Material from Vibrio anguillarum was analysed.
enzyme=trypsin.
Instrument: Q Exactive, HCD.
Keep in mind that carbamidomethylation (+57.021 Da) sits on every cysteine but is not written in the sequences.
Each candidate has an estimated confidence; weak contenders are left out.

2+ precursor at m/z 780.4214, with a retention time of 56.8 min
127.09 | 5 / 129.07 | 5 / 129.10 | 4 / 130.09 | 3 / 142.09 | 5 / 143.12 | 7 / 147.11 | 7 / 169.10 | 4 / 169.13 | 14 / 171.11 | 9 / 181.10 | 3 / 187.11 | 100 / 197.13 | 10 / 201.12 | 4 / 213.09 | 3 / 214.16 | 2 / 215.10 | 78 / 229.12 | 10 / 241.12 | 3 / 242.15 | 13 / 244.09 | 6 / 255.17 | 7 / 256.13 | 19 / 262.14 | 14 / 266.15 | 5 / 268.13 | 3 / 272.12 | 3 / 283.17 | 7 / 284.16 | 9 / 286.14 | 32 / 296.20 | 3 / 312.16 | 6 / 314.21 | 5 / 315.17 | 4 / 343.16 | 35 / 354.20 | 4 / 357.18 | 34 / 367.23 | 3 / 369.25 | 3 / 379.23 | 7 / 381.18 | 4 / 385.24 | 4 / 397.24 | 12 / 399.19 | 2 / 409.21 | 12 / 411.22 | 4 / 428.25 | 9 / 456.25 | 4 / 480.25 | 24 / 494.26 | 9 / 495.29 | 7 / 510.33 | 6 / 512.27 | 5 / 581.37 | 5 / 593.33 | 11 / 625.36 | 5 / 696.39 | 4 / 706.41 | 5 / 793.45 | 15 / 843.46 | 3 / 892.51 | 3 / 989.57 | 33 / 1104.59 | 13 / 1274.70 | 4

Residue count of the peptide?
Number of residues: 15.

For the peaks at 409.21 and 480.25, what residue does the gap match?
Here the gap is 71.04, a match for alanine (A) with its residue mass of 71.04.

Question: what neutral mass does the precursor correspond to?
1558.828 Da, calculated as (m/z − 1.00728) × 2.

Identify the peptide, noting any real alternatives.
DVAGLDPVSLIAFDK [confident]

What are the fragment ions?
129.07	internal-AG
129.10	y1-H2O
130.09	y1-NH3
143.12	internal-VA-CO
147.11	y1
169.13	internal-PV-CO
171.11	internal-VA
187.11	a2
197.13	internal-PV
201.12	internal-SL
213.09	internal-DP
215.10	b2
229.12	internal-LD
242.15	internal-AGL
262.14	y2
266.15	internal-PVS-H2O
268.13	b3-H2O
284.16	internal-PVS
286.14	b3
296.20	internal-SLI-H2O
312.16	internal-DPV
314.21	internal-SLI
315.17	a4
343.16	b4
357.18	internal-AGLD
385.24	internal-SLIA
397.24	internal-PVSL
399.19	internal-DPVS
409.21	y3
428.25	a5
456.25	b5
480.25	y4
495.29	y9(2+)
510.33	internal-PVSLI
581.37	internal-PVSLIA
593.33	y5
706.41	y6
793.45	y7
892.51	y8
989.57	y9
1104.59	y10
1274.70	y12

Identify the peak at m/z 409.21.
mz=409.21; ion=y3; description=the last 3 residues (FDK), charge 1+

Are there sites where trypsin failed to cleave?
The peptide contains none.